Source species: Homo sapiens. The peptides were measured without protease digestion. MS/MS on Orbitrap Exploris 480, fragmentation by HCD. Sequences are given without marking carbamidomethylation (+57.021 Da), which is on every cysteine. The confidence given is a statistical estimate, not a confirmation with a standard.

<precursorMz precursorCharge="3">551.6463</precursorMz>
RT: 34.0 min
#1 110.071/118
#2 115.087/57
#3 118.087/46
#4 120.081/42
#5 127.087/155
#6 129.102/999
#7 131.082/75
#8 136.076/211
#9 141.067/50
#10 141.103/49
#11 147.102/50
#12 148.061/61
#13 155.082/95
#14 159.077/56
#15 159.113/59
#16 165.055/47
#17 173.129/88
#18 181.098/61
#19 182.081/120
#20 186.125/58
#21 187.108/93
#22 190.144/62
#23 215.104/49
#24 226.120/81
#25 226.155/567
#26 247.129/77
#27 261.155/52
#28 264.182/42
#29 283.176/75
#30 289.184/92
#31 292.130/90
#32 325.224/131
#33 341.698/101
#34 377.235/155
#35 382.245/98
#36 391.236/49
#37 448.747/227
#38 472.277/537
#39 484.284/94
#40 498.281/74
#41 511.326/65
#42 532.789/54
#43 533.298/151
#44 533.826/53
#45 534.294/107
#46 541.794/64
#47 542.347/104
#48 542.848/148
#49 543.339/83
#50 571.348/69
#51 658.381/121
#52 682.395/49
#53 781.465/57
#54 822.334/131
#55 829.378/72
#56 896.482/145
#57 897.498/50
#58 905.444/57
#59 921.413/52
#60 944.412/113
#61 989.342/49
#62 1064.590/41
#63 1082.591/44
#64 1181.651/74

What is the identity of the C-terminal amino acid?
E, glutamate.

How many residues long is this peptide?
A total of 16 residues.

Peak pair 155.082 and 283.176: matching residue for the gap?
That is a gap of 128.094, so it matches lysine (K) (residue mass 128.095).

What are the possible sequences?
GPKVKGDVDVSVPKVE
Assignment confidence: very high, 99%

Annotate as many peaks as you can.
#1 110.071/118 none
#2 115.087/57 none
#3 118.087/46 none
#4 120.081/42 none
#5 127.087/155 a2
#6 129.102/999 none
#7 131.082/75 none
#8 136.076/211 none
#9 141.067/50 none
#10 141.103/49 none
#11 147.102/50 none
#12 148.061/61 y1
#13 155.082/95 b2
#14 159.077/56 none
#15 159.113/59 none
#16 165.055/47 none
#17 173.129/88 none
#18 181.098/61 none
#19 182.081/120 none
#20 186.125/58 none
#21 187.108/93 none
#22 190.144/62 none
#23 215.104/49 none
#24 226.120/81 none
#25 226.155/567 none
#26 247.129/77 y2
#27 261.155/52 none
#28 264.182/42 none
#29 283.176/75 b3
#30 289.184/92 none
#31 292.130/90 none
#32 325.224/131 int PKV
#33 341.698/101 b7++
#34 377.235/155 none
#35 382.245/98 b4
#36 391.236/49 b8++
#37 448.747/227 b9++
#38 472.277/537 y4
#39 484.284/94 none
#40 498.281/74 b10++
#41 511.326/65 none
#42 532.789/54 b11-H2O++
#43 533.298/151 none
#44 533.826/53 none
#45 534.294/107 none
#46 541.794/64 b11++
#47 542.347/104 none
#48 542.848/148 none
#49 543.339/83 none
#50 571.348/69 y5
#51 658.381/121 y6
#52 682.395/49 b7
#53 781.465/57 b8
#54 822.334/131 none
#55 829.378/72 none
#56 896.482/145 b9
#57 897.498/50 none
#58 905.444/57 none
#59 921.413/52 none
#60 944.412/113 none
#61 989.342/49 none
#62 1064.590/41 b11-H2O
#63 1082.591/44 b11
#64 1181.651/74 b12

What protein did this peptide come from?
Neuroblast differentiation-associated protein AHNAK (AHNAK, Q09666), residues 1206 to 1221.

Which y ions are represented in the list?
y1, y2, y4, y5 and y6.

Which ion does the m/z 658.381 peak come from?
Peak at m/z 658.381, assigned y6: the last 6 residues (SVPKVE), charge 1+.